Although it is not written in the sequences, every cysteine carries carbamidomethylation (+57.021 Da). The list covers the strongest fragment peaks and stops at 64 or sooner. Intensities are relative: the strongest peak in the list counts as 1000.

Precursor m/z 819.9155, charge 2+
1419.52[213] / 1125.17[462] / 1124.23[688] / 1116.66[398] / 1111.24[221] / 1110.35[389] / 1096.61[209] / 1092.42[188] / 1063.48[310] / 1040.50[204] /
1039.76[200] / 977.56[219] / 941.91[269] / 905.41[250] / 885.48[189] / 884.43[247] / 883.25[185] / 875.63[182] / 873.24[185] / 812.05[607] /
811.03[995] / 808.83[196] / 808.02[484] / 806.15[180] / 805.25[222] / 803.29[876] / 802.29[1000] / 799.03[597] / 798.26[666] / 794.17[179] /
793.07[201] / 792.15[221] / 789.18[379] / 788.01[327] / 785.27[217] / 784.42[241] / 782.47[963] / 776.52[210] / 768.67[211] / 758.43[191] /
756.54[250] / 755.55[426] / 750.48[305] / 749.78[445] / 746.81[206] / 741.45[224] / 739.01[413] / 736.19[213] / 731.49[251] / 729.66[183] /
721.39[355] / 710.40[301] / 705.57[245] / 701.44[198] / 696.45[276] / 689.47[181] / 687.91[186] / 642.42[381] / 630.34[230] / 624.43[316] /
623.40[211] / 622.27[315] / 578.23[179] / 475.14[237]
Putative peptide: SAAIGNQLYVFGGGER, 0.99
PTMs: none
Molecular formula: C72H111N21O23
Monoisotopic mass: 1637.8162 Da
Precursor error: +0.2 ppm
Matched intensity: 19%
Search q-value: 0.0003
Neutral mass: 1637.816 Da
Specificity: one end was not made by the enzyme
Stretches of unproven order: I4-Q7, G12-R16
Marked peaks: 475.14 y(5); 622.27 y(6); 624.43 b(7)-H2O; 642.42 b(7); 705.57 y(13)++; 721.39 y(7); 755.55 b(8); 756.54 b(8) 13C; 776.52 y(15)++; 811.03 precursor-H2O++; 884.43 y(8)

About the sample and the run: Recorded for this sample: run type: standard; material: synthetic tryptic peptide pool. Fragmentation: CID; instrument: Orbitrap Fusion ETD. Fragments were measured at unit resolution, so match them within 0.5 m/z. Sample: chemically synthesised peptides.